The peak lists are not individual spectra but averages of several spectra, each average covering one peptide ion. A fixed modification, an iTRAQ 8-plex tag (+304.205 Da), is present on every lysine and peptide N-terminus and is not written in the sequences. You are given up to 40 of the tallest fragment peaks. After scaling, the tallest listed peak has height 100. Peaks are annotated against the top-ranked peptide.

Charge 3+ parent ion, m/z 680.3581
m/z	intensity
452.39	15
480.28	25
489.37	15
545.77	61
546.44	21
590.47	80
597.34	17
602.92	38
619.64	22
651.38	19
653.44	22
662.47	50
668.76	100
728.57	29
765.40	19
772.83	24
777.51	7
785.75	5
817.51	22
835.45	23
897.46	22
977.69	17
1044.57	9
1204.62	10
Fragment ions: b7++ 489.37 | b8++ 545.77 | b9++ 602.92 | b10++ 651.38 | b12-H2O++ 728.57 | b13++ 772.83 | y8-H2O 817.51 | y8 835.45 | b7 977.69 | y10-H2O 1044.57 | b9 1204.62
Best match: NASAVTELNPTAAVETF [60%]; alternatively something else [40%]

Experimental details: organism=Arabidopsis thaliana. The technique used to fragment the peptides was CID. Fragment masses are of low resolution, good to about 0.5 m/z.